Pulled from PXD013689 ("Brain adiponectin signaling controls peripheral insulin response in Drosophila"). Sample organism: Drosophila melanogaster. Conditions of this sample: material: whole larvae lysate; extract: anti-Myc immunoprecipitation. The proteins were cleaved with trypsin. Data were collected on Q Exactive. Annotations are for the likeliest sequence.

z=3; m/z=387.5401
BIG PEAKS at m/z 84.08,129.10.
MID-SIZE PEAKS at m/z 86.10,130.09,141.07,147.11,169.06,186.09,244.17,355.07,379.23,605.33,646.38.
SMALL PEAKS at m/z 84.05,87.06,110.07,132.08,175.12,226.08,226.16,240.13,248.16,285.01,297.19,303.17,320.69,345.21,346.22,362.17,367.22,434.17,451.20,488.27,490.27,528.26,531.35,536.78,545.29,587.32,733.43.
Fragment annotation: 147.11: y1; 244.17: y2; 345.21: y3; 605.33: y5; 303.17: y5++; 733.43: y6; 367.22: y6++; 488.27: y8++; 545.29: y9++; 186.09: b2; 129.10: y1-H2O; 130.09: y1-NH3; 226.16: y2-H2O; 490.27: y4-H2O; 587.32: y5-H2O; 536.78: y9-NH3++; 169.06: b2-NH3; 362.17: internal PYT; 84.05: imm. Q-NH3; 84.08: imm. K-NH3; 87.06: imm. N
Interpretation: ANNQKPYTPK 99%
Calculated mass: 1159.5986 Da | Precursor mass error: -0.1 ppm | Bonds covered: 7 of 9 | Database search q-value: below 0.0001 | Protein match: Spectrin beta chain (beta-Spec, Q00963) | Taxon: Drosophila melanogaster | Precursor neutral mass: 1159.598 Da | Stretches of unproven order: N3-Q4, P6-Y7